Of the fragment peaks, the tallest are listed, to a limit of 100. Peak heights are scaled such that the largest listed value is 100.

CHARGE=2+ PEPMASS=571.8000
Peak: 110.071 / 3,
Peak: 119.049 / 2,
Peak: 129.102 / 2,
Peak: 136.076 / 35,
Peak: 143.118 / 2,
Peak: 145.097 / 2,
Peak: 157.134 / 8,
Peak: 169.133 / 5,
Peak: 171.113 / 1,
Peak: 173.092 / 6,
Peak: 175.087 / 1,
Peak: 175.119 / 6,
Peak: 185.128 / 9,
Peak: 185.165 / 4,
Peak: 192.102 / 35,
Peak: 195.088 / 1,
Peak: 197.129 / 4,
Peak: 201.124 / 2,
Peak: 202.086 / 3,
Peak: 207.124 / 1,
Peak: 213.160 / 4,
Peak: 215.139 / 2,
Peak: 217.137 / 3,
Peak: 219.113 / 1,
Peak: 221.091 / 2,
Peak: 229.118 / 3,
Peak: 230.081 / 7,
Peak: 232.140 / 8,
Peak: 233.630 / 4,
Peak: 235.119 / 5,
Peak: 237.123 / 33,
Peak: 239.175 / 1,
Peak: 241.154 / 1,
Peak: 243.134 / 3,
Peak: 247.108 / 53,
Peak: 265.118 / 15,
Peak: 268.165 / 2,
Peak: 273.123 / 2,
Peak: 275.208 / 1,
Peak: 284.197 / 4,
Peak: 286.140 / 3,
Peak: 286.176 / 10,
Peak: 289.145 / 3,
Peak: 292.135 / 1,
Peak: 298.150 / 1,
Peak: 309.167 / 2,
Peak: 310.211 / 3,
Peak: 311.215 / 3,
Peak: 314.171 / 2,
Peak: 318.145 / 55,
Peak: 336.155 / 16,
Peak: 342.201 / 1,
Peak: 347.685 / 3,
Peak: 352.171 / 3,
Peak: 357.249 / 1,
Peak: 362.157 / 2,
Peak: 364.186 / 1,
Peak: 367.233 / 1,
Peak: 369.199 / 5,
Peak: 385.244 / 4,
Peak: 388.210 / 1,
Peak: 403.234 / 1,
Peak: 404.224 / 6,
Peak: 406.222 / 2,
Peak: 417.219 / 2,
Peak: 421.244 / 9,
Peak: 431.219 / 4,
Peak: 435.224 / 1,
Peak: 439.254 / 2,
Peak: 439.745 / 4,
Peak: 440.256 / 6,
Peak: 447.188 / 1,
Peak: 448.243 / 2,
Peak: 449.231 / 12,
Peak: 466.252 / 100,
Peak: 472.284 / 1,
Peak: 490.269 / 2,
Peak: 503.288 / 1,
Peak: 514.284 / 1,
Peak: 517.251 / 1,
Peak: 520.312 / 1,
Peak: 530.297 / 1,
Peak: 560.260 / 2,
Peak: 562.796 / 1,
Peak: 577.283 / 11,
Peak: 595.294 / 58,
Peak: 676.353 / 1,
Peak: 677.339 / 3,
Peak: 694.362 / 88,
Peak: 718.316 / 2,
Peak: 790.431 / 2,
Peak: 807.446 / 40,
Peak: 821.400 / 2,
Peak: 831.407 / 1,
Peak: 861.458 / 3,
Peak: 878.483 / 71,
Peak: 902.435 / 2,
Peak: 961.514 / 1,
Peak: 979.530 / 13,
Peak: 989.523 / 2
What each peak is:
| m/z | ion |
|---|---|
| 175.119 | y1 |
| 232.140 | y2 |
| 369.199 | y3 |
| 466.252 | y4 |
| 595.294 | y5 |
| 298.150 | y5 2+ |
| 694.362 | y6 |
| 347.685 | y6 2+ |
| 807.446 | y7 |
| 404.224 | y7 2+ |
| 878.483 | y8 |
| 439.745 | y8 2+ |
| 979.530 | y9 |
| 490.269 | y9 2+ |
| 265.118 | b2 |
| 336.155 | b3 |
| 352.171 | y3-NH3 |
| 448.243 | y4-H2O |
| 577.283 | y5-H2O |
| 289.145 | y5-H2O 2+ |
| 676.353 | y6-H2O |
| 861.458 | y8-NH3 |
| 961.514 | y9-H2O |
| 247.108 | b2-H2O |
| 318.145 | b3-H2O |
| 530.297 | b5-H2O |
| 237.123 | a2 |
| 562.796 | p-H2O 2+ |
| 145.097 | int(TA-CO) |
| 157.134 | int(AL-CO) |
| 173.092 | int(TA) |
| 185.128 | int(AL) |
| 185.165 | int(LV-CO) |
| 195.088 | int(HG) |
| 201.124 | int(VE-CO) |
| 207.124 | int(PH-CO) |
| 213.160 | int(LV) |
| 229.118 | int(VE) |
| 235.119 | int(PH) |
| 268.165 | int(TAL-H2O) |
| 284.197 | int(ALV) |
| 286.176 | int(TAL) |
| 342.201 | int(LVE) |
| 385.244 | int(TALV) |
| 439.254 | int(LVEP) |
| 110.071 | H immonium |
| 136.076 | Y immonium |
Likeliest peptide: YTALVEPHGR (confidence 0.99)
Modified residues: none
Molecular formula: C51H79N15O15
Precursor mass error: -2.2 ppm
Neutral mass: 1141.585 Da
Order taken from the database: none

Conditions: Material from Homo sapiens was analysed. Fragmentation was done with HCD.